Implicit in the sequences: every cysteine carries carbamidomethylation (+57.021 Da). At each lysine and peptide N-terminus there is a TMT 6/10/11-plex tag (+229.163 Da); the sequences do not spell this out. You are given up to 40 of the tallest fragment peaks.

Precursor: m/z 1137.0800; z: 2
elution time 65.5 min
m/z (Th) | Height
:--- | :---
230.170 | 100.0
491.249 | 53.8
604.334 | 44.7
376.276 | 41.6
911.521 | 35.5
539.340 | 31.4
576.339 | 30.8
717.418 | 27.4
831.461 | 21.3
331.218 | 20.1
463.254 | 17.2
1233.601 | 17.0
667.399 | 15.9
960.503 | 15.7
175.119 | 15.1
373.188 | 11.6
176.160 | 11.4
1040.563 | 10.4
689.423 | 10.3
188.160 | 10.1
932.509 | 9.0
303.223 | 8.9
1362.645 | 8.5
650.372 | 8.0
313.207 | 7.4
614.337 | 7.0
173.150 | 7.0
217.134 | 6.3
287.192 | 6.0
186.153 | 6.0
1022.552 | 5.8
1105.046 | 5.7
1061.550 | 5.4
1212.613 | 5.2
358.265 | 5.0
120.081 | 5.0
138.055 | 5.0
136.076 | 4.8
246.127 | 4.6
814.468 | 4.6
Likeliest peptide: TCLLNETGDEPFQYK
Probability: 99%
Chemical formula: C95[13C]8H159N21[15N]2O32S | Calculated monoisotopic mass: 2272.1451 Da | Precursor mass error: +0.1 ppm | Cleavages seen: 13 of 14 | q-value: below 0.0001
Ions assigned: 120.081 (F immonium) | 136.076 (Y immonium) | 230.170 (intact tag) | 303.223 (a(1)) | 331.218 (b(1)) | 358.265 (y(1)-18) | 373.188 (PFQ internal) | 376.276 (y(1)) | 463.254 (a(2)) | 491.249 (b(2)) | 539.340 (y(2)) | 576.339 (a(3)) | 604.334 (b(3)) | 650.372 (y(3)-17) | 667.399 (y(3)) | 689.423 (a(4)) | 717.418 (b(4)) | 814.468 (y(4)) | 831.461 (b(5)) | 911.521 (y(5)) | 932.509 (a(6)) | 960.503 (b(6)) | 1022.552 (y(6)-18) | 1040.563 (y(6)) | 1061.550 (b(7)) | 1212.613 (y(8)) | 1233.601 (b(9)) | 1362.645 (b(10))

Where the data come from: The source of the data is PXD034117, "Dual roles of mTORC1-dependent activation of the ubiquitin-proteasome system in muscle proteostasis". Sample source (organism): Mus musculus. The sample: material: skeletal muscle. Protease: trypsin. The mass spectrometer was Q Exactive HF.